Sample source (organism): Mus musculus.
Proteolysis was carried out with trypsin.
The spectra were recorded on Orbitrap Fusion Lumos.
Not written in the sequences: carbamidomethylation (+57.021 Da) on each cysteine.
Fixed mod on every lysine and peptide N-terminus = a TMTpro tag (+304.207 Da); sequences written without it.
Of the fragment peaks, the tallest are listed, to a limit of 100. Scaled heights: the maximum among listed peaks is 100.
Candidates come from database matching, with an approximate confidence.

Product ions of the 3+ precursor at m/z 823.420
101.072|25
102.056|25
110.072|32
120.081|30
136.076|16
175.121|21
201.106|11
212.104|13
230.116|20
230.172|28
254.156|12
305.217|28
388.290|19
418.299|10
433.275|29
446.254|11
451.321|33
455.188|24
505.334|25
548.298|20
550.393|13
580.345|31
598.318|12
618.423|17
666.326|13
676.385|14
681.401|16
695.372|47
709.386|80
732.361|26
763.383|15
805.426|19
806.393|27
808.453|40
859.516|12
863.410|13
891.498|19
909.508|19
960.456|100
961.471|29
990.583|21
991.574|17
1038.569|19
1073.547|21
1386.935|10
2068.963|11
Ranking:
1. QFELSEQTQLPMFLHCR, probability 99%
Modified residues: only the fixed ones; Formula: C103[13C]7H171N27[15N]2O31S2; Calculated monoisotopic mass: 2467.2313 Da; Matched intensity: 52%; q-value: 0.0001; Protein match: Deoxyribonuclease TATDN1 (Tatdn1, Q6P8M1); Location: 135-151; Protein's organism: Mus musculus; Order not shown by the fragments: L4-S5, E6-Q9, F13-C16
Labelled peaks: 175.121 y1 | 732.361 y5 | 863.410 y6 | 960.456 y7 | 1073.547 y8 | 433.275 b1 | 580.345 b2 | 709.386 b3 | 909.508 b5 | 455.188 y3-NH3 | 891.498 b5-H2O | 681.401 a3 | 212.104 int. QT-H2O | 230.116 int. QT | 101.072 Imm-Q | 102.056 Imm-E | 110.072 Imm-H | 120.081 Imm-F | 305.217 intact tag